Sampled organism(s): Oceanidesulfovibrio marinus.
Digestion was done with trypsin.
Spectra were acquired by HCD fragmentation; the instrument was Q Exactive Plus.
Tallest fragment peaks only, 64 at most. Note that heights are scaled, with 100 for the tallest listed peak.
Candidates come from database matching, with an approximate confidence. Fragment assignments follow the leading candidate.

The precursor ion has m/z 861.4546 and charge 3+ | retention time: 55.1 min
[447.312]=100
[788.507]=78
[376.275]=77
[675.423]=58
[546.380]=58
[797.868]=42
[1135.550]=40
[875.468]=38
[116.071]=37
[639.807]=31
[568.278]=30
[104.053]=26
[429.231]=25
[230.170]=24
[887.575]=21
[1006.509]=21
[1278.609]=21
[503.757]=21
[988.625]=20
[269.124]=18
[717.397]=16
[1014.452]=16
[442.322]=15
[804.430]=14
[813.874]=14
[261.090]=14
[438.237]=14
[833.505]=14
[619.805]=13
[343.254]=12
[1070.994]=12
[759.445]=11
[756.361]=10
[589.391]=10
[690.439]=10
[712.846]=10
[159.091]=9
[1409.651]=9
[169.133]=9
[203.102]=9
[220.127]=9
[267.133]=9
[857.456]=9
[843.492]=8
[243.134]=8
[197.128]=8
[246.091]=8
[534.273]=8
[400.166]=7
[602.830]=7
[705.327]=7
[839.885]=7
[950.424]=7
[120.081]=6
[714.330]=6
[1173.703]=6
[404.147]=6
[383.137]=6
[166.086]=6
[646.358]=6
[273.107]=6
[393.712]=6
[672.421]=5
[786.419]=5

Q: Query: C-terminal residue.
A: K, lysine.

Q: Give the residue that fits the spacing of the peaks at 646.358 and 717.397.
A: Gap 71.039: alanine (A), residue mass 71.037.

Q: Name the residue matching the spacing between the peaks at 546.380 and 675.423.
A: Gap 129.043: glutamate (E), residue mass 129.043.

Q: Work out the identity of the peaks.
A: y1 376.275 | y2 447.312 | y3 546.380 | y4 675.423 | y5 788.507 | y6 887.575 | y7 988.625 | y9 1173.703 | b4 646.358 | b5 717.397 | b10 1278.609 | b11 1409.651 | int(IE) 243.134 | int(MN) 246.091 | int(ME) 261.090 | imm. M 104.053 | cleaved tag 230.170

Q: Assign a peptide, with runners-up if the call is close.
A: (tmt)-VSETATAMEEMNATVIEVAK(tmt) - 99%

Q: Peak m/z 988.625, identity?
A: That's y7 at m/z 988.625, in other words the last 7 residues (TVIEVAK), charge 1+.

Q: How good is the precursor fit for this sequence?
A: By calculation the m/z is 861.4534, which means an error of +1.3 ppm.